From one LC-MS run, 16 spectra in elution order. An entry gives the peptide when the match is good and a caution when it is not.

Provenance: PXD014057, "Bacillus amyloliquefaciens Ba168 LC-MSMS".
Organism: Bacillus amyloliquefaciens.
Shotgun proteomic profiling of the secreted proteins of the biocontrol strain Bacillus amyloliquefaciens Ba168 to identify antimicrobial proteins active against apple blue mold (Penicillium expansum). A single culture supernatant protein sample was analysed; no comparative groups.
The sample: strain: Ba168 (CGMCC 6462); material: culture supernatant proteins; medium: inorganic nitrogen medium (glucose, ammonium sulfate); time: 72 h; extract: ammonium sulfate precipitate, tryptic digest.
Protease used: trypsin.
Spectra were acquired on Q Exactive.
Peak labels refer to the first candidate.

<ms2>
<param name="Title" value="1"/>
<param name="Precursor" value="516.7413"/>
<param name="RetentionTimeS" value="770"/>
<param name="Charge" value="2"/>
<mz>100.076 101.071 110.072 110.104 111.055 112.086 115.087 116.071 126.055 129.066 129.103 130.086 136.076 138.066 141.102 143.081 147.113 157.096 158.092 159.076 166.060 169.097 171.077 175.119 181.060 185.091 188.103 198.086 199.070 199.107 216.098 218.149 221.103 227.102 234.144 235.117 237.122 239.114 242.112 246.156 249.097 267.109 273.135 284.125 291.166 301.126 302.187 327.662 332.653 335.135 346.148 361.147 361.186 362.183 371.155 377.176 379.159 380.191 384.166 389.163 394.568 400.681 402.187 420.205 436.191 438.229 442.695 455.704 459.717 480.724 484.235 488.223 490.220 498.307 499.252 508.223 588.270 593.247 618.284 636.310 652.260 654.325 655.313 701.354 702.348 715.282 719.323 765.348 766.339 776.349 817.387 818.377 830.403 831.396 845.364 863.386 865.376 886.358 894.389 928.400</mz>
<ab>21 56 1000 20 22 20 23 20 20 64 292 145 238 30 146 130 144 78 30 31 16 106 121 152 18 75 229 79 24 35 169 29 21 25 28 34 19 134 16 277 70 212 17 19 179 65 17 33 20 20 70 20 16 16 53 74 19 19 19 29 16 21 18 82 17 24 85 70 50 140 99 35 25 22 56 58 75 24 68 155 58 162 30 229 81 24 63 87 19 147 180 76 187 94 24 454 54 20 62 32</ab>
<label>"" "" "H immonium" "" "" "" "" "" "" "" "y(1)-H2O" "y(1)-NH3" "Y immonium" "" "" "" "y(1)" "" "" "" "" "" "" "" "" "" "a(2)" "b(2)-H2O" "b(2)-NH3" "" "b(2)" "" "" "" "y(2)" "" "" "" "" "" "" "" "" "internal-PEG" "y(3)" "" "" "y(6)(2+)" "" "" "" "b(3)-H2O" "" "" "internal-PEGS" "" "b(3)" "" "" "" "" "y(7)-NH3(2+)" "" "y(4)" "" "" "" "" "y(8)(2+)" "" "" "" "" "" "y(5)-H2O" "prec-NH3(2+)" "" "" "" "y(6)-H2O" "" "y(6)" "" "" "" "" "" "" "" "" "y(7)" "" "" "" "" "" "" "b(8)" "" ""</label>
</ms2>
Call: NTYHPEGSK
Probability correct: 99%
Mods: none | Formula: C44H65N13O16 | Explained intensity: 41% | Backbone bonds with an ion: 7 of 8 | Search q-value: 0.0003

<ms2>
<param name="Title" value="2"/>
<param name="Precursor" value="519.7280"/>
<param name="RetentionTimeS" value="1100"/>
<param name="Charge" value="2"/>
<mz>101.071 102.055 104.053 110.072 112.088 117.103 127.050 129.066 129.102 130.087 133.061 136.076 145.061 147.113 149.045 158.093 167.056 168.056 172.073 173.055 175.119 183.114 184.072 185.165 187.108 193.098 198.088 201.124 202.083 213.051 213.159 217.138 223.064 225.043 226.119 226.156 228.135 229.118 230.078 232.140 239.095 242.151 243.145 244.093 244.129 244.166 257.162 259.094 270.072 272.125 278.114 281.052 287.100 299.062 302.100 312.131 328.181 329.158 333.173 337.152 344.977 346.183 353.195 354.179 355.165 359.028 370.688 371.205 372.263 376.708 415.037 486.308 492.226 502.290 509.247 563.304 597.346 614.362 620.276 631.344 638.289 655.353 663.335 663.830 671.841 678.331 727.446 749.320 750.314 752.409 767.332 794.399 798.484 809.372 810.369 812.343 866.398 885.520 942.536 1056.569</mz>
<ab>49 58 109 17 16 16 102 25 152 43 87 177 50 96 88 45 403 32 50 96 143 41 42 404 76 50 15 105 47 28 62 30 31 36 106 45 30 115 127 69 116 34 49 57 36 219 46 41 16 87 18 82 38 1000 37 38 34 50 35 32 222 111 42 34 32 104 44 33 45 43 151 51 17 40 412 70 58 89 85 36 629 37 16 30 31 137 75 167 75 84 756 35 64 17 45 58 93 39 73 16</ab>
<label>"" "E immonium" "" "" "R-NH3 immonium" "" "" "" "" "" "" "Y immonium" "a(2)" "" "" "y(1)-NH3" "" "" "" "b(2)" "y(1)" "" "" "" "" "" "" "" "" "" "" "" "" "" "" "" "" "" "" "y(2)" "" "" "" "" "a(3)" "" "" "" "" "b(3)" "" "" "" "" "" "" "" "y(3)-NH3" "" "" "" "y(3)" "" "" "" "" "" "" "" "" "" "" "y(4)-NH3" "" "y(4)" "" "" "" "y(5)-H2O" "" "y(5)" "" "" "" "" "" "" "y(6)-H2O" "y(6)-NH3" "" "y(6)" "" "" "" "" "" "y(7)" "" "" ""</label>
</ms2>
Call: GDVEEYNGR
Probability correct: 99%
Mods: none | Formula: C42H63N13O18 | Explained intensity: 33% | Backbone bonds with an ion: 7 of 8 | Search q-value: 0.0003

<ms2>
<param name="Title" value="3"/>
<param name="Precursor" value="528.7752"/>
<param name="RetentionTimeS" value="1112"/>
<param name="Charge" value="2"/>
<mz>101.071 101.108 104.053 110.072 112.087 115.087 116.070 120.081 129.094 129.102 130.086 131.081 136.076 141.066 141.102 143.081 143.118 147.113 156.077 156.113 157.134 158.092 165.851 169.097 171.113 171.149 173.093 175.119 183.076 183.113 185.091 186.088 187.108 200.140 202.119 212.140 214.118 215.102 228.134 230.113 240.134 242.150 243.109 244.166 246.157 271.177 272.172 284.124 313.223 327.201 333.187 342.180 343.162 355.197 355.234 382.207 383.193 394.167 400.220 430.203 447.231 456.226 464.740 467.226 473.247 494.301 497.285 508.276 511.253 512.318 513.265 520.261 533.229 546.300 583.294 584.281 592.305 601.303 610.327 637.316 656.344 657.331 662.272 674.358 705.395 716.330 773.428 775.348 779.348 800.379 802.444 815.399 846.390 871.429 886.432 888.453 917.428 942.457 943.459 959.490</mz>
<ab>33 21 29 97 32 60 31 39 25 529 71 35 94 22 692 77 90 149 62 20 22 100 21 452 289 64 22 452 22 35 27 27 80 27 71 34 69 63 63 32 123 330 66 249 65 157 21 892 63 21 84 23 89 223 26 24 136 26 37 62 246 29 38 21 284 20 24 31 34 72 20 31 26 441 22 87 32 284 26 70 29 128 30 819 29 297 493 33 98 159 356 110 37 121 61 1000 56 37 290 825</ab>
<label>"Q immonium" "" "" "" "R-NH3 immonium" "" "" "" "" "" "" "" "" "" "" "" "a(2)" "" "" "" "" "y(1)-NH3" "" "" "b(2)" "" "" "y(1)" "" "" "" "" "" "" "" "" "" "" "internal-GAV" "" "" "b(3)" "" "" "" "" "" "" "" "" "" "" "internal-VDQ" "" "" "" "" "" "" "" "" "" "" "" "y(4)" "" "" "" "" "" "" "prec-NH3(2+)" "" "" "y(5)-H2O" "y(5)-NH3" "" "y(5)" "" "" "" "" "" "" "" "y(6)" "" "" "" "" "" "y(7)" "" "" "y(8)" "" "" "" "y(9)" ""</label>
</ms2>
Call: IGAVDQPSNR
Probability correct: 99%
Mods: none | Formula: C43H73N15O16 | Explained intensity: 21% | Backbone bonds with an ion: 7 of 9 | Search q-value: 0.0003
Probably mixed in: PADVQVNSAR, 2+, precursor 528.78. Ions: b(2) 169.097, y(2) 246.157, b(3) 284.124, y(3) 333.187, b(4) 383.193, y(4) 447.231, b(5) 511.253, y(5) 546.300, y(6) 674.358, y(7) 773.428, y(8) 888.453, y(9) 959.490

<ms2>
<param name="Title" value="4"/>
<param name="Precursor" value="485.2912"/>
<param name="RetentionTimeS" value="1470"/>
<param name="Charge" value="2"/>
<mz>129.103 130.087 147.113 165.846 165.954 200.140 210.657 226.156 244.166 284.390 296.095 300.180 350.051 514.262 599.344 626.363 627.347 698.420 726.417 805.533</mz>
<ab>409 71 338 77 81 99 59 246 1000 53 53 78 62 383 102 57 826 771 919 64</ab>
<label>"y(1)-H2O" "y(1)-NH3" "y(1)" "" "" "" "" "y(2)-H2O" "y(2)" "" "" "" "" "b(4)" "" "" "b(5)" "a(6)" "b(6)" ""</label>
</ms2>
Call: LRDEIVPK
Probability correct: 90%
Mods: none | Formula: C43H76N12O13 | Explained intensity: 86% | Backbone bonds with an ion: 4 of 7 | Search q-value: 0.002

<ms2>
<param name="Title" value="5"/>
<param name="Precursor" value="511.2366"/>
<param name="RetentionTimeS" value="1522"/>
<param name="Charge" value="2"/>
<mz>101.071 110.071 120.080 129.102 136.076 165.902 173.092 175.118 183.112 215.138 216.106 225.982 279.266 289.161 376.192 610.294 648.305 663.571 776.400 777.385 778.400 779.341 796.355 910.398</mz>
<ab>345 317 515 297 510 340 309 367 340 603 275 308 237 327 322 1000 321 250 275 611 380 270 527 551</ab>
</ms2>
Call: no peptide assigned

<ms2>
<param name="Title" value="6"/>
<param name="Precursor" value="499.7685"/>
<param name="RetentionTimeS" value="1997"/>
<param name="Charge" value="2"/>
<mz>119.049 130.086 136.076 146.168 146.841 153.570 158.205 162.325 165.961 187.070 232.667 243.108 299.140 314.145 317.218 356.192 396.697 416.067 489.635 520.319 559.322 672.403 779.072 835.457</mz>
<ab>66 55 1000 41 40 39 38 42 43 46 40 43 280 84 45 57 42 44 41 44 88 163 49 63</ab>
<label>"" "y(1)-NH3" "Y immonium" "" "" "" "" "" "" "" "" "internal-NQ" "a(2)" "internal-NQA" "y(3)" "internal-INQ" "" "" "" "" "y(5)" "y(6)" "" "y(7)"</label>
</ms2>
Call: YYINQAVK
Probability correct: 99%
Mods: none | Formula: C47H71N11O13 | Explained intensity: 75% | Backbone bonds with an ion: 4 of 7 | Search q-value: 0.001

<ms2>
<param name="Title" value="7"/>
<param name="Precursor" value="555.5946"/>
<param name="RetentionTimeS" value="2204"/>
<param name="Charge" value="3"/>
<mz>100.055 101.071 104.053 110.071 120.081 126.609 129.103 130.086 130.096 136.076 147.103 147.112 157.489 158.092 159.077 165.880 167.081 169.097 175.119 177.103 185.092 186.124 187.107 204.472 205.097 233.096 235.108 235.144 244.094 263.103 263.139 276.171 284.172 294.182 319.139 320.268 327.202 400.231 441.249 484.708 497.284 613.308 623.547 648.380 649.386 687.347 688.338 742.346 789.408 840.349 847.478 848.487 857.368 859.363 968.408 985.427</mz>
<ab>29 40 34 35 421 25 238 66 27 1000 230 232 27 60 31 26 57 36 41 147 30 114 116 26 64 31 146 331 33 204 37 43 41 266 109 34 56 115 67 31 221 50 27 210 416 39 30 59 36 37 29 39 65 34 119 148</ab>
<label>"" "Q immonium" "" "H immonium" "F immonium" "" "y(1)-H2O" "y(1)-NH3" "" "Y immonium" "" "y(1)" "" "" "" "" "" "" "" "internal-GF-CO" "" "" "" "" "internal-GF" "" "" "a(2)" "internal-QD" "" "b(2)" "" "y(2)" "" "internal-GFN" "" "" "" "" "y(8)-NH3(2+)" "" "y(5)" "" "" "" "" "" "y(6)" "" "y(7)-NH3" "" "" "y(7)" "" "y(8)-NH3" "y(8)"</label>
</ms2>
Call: YVGFNVQDESQNHK
Probability correct: 95%
Mods: none | Formula: C72H105N21O25 | Explained intensity: 53% | Backbone bonds with an ion: 7 of 13 | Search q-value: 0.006

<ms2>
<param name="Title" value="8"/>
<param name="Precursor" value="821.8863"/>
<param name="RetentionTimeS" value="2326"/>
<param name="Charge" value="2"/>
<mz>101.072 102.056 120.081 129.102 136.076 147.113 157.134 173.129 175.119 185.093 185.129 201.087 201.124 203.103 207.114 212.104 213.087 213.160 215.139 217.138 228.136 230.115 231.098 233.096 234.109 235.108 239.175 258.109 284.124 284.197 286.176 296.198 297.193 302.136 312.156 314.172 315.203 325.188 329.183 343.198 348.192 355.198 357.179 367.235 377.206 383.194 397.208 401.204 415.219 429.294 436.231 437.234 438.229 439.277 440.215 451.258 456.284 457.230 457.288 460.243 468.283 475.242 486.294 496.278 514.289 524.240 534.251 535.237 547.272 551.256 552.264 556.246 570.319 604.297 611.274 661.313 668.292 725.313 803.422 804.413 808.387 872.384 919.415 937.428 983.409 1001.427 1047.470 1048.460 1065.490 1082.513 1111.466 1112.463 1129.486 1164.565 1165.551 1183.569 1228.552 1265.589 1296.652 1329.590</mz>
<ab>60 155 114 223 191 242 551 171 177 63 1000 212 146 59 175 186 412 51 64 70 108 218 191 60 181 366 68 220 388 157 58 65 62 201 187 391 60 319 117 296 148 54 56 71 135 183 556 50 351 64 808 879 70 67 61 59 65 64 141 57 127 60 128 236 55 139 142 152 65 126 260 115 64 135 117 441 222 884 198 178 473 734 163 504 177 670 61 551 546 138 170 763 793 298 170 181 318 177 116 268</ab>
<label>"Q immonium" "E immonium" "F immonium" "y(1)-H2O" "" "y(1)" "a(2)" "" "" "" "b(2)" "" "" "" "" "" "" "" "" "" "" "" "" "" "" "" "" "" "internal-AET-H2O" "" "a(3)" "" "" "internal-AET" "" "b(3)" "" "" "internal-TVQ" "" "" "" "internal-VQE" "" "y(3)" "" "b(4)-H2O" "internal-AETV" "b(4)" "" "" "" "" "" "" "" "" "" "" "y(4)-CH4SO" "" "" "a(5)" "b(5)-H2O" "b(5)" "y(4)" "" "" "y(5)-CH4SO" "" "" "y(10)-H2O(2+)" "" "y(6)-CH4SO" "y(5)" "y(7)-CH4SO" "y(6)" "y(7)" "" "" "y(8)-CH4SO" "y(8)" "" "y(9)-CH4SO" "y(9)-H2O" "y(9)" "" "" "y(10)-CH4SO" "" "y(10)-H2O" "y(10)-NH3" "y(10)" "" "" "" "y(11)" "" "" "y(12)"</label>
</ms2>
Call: LAETVQEFGGSM(ox)TEK
Probability correct: 99%
Mods: oxidation on M12 | Formula: C69H111N17O27S | Explained intensity: 55% | Backbone bonds with an ion: 12 of 14 | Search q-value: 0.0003

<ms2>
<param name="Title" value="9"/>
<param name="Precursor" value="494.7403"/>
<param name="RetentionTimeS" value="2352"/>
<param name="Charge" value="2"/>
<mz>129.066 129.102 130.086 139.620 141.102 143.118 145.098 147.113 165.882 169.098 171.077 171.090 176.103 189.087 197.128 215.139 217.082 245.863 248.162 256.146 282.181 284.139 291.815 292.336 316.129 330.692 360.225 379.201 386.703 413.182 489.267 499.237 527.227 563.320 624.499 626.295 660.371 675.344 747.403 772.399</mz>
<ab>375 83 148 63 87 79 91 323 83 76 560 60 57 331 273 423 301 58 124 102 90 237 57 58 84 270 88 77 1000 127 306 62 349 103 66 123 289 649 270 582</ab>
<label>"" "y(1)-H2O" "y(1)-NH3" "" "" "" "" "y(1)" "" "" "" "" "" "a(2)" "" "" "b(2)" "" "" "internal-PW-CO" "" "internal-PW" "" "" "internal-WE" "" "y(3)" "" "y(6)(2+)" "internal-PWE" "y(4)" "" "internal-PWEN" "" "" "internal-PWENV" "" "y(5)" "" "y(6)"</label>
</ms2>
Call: TDPWENVK
Probability correct: 99%
Mods: none | Formula: C44H65N11O15 | Explained intensity: 56% | Backbone bonds with an ion: 5 of 7 | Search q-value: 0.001

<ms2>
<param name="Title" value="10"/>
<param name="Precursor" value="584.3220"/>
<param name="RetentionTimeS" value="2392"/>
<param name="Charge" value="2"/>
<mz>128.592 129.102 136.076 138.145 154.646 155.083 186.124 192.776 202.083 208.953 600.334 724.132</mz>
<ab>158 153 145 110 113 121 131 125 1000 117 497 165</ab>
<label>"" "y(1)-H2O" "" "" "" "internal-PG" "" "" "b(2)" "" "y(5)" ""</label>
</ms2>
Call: SNVPGIPEQVK
Probability correct: 60%
Other contenders: something else (40%)

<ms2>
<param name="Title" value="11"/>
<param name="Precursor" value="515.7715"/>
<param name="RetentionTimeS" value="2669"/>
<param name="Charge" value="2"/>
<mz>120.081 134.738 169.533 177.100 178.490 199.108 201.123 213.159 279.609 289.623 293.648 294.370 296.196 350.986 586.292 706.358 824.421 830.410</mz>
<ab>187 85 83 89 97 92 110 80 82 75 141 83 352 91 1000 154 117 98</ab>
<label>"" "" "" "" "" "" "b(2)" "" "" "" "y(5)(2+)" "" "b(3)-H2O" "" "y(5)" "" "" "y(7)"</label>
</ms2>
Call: LSLMPENAR
Probability correct: 90%
Mods: none | Formula: C43H75N13O14S | Explained intensity: 56% | Backbone bonds with an ion: 2 of 8 | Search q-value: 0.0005

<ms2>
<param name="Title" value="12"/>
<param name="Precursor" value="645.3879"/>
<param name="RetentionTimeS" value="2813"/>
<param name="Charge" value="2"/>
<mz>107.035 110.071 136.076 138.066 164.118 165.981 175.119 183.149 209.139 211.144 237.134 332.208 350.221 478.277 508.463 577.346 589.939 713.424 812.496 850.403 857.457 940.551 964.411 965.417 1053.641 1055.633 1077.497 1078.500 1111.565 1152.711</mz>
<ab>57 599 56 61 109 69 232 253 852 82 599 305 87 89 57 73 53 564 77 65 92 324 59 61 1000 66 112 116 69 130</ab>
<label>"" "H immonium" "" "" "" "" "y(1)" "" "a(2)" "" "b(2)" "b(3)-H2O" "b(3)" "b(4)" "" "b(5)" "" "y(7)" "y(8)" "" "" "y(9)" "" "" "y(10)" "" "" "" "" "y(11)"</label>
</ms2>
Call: HVLQVPVTAGIR
Probability correct: 99%
Mods: none | Formula: C58H100N18O15 | Explained intensity: 77% | Backbone bonds with an ion: 6 of 11 | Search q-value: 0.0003

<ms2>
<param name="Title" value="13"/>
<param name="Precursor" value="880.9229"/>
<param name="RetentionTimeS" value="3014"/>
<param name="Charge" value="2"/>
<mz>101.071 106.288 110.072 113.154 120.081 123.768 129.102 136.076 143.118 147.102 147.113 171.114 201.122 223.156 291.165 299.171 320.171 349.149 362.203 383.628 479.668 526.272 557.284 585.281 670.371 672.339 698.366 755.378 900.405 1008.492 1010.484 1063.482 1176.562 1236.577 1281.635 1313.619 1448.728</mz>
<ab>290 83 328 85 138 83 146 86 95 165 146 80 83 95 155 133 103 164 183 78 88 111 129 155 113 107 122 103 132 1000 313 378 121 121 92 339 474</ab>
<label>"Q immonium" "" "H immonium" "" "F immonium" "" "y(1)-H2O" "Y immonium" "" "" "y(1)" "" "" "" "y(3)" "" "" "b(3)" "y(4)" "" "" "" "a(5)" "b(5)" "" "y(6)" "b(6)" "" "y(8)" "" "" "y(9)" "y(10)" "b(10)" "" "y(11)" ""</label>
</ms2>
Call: YGQVHIYNNFYAGSK
Probability correct: 99%
Mods: none | Formula: C82H113N21O23 | Explained intensity: 49% | Backbone bonds with an ion: 10 of 14 | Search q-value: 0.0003

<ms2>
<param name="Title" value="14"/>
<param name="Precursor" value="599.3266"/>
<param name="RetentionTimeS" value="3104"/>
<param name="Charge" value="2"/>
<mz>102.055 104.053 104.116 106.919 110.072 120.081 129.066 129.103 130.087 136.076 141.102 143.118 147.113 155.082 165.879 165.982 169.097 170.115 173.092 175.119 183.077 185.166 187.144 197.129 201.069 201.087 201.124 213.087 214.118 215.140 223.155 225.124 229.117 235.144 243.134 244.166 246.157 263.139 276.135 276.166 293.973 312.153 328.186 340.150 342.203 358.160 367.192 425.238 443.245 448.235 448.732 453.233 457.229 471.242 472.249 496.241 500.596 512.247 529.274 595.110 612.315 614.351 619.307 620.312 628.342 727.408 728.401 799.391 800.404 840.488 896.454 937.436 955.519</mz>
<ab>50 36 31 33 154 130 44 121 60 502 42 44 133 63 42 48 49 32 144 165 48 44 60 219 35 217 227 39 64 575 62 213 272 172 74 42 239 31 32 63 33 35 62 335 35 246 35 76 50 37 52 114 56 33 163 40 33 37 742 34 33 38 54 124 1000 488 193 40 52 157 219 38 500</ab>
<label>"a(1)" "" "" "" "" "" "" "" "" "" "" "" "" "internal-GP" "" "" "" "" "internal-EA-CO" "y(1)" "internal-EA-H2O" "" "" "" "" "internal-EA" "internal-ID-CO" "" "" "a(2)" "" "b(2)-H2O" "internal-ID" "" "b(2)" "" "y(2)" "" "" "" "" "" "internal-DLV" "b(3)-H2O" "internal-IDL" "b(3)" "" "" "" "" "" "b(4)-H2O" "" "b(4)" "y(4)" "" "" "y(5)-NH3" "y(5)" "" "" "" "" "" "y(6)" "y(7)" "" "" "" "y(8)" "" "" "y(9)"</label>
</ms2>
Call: EIDLVVGPEAR
Probability correct: 99%
Mods: none | Formula: C52H88N14O18 | Explained intensity: 63% | Backbone bonds with an ion: 8 of 10 | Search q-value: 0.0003

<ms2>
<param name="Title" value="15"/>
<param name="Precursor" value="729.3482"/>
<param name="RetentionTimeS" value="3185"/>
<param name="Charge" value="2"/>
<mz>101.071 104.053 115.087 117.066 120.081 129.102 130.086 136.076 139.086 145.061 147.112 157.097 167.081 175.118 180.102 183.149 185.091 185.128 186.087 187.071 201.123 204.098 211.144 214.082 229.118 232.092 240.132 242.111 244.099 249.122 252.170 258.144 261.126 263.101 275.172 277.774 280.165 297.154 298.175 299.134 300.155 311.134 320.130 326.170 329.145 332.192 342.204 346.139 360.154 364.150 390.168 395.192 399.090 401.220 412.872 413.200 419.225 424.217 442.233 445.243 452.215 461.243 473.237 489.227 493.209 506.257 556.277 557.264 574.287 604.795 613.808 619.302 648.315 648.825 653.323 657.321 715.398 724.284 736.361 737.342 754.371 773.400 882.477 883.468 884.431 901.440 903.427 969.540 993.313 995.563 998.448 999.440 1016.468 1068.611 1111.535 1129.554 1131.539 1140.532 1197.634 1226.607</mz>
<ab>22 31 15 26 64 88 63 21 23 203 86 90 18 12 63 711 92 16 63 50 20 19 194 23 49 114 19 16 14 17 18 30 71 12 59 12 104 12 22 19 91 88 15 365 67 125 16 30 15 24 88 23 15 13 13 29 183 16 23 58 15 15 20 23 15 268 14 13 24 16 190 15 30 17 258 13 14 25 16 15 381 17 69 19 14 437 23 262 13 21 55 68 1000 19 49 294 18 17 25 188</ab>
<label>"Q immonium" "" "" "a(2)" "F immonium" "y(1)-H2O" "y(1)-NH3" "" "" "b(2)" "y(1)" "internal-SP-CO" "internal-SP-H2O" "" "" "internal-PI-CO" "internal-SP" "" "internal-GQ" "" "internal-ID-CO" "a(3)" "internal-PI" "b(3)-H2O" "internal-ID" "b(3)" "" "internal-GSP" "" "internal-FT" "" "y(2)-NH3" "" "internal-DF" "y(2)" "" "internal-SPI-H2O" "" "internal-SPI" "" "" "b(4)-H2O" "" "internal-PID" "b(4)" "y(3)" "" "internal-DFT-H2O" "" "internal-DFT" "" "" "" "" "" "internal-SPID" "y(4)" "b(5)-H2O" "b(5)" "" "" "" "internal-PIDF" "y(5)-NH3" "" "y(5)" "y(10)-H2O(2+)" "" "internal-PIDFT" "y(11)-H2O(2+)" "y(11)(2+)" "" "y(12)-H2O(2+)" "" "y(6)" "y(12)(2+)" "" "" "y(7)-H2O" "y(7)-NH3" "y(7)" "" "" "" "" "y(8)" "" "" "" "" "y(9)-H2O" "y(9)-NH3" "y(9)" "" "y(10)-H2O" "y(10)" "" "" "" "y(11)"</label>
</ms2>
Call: SGSPIDFTFSSGQK
Probability correct: 99%
Mods: none | Formula: C64H96N16O23 | Explained intensity: 82% | Backbone bonds with an ion: 12 of 13 | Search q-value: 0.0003

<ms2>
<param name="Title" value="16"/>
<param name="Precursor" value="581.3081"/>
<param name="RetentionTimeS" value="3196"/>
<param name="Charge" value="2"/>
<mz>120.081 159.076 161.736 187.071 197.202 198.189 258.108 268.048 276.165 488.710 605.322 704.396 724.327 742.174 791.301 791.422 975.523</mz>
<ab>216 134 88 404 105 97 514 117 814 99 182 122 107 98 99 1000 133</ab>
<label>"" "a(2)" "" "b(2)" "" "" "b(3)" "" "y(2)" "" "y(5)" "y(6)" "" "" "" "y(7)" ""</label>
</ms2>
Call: ADALSVLTDTR
Probability correct: 99%
Mods: none | Formula: C48H84N14O19 | Explained intensity: 73% | Backbone bonds with an ion: 6 of 10 | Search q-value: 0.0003